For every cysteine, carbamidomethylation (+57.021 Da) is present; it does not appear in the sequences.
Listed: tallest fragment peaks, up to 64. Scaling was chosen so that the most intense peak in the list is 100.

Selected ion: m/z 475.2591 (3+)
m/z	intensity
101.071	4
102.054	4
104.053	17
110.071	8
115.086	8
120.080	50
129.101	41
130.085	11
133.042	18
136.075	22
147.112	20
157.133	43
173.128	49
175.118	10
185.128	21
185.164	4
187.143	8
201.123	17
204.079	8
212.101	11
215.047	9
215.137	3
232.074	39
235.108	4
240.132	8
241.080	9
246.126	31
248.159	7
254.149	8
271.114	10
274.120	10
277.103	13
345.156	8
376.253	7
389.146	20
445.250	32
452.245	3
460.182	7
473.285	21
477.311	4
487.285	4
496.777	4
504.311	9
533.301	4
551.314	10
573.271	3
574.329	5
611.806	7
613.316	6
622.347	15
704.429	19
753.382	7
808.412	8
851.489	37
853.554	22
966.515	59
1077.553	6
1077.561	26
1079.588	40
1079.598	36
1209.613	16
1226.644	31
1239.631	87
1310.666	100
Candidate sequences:
1. IACLDFSLQKTK 0.99
PTMs: only the fixed ones; Formula: C63H106N16O19S; Calculated mass: 1422.7541 Da; Share of listed intensity explained: 65%; Bonds covered: 10 of 11; Precursor neutral mass: 1422.755 Da
Peaks accounted for: 147.112 y1, 248.159 y2, 376.253 y3, 504.311 y4, 704.429 y6, 851.489 y7, 966.515 y8, 1079.598 y9, 1239.631 y10, 1310.666 y11, 185.128 b2, 345.156 b3, 573.271 b5, 129.101 y1-H2O, 130.085 y1-NH3, 487.285 y4-NH3, 611.806 y10-NH3^2, 157.133 a2, 173.128 internal SL-CO, 201.123 internal SL, 204.079 internal AC-CO, 232.074 internal AC, 235.108 internal FS, 246.126 internal CL-CO, 274.120 internal CL, 389.146 internal CLD, 460.182 internal ACLD, 101.071 Imm-Q, 120.080 Imm-F, 133.042 Imm-C(cam)

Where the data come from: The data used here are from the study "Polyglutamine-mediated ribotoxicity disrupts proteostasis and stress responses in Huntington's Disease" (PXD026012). Species in the dataset: Homo sapiens and Mus musculus. Experimental condition: method: HCD, Orbitrap MS/MS peak list (MaxQuant). Proteolysis: trypsin. The peak lists were processed by MaxQuant, which moves fragments of known charge to their 1+ m/z.